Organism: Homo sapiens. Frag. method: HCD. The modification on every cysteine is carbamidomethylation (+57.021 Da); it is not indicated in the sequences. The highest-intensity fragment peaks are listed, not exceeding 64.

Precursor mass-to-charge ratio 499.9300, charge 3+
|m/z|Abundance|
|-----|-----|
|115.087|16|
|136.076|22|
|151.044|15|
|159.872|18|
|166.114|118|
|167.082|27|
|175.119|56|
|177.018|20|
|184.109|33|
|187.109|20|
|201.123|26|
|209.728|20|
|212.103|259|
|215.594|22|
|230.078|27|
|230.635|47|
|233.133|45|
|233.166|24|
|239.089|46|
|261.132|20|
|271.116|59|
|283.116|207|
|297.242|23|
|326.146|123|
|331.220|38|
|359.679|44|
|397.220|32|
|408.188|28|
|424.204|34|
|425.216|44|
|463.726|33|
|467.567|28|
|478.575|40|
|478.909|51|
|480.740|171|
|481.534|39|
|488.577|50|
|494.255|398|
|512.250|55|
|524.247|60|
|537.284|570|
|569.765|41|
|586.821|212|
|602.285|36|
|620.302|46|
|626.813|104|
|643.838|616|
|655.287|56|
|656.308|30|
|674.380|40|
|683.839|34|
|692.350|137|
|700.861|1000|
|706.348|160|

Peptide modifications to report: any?
Yes. The peptide carries the following: deamidation on Q8.

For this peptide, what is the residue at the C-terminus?
Arginine, symbol R.

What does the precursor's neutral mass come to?
Computed: 1496.768 Da. Method: (m/z − 1.00728) × 3.

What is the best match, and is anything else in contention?
PNNVIIEQ[+0.9840]EERR, 0.99

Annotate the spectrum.
y1	175.119
y2	331.220
y2^2	166.114
y3^2	230.635
y5^2	359.679
y6^2	424.204
y7^2	480.740
y8^2	537.284
y9^2	586.821
y10^2	643.838
y11^2	700.861
b2	212.103
b3	326.146
b4	425.216
y11-NH3^2	692.350
b4-NH3	408.188
a2	184.109
a4	397.220
precursor-NH3^3	494.255

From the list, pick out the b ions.
b2, b3 and b4.

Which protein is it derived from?
Zinc finger CCHC domain-containing protein 17 (ZCCHC17, Q9NP64), residues 100 to 111.

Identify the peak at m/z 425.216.
The peak at m/z 425.216 is b4: the first 4 residues (PNNV), charge 1+.